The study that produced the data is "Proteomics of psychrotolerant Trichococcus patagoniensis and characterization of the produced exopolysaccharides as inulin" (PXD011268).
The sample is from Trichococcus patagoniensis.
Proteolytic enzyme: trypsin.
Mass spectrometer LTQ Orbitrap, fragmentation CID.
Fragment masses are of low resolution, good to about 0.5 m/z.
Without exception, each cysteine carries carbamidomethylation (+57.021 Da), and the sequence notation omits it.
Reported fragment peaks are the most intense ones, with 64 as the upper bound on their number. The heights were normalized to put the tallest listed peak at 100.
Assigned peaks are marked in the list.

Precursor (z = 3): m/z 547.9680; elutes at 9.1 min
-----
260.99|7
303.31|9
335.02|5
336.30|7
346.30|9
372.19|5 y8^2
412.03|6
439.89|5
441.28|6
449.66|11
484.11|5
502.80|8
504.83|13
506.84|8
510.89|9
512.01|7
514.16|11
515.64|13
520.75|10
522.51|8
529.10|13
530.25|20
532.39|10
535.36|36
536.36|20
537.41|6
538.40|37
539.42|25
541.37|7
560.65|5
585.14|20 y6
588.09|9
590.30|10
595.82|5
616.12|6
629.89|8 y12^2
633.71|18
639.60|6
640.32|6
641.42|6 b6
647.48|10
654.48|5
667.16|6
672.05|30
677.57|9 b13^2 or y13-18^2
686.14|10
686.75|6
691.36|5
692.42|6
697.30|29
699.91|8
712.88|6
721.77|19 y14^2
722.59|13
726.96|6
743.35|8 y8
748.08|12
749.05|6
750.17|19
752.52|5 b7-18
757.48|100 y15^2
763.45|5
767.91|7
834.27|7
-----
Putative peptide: KAALKEEEASPQAAAK
Confidence: 99%
PTMs: none; Theoretical neutral mass: 1640.8733 Da; Intensity explained: 23%; Bonds covered: 6 of 15; From protein: Superfamily II DNA/RNA helicase (C8U37_11046, A0A2T5IJX8); Measured neutral mass: 1640.882 Da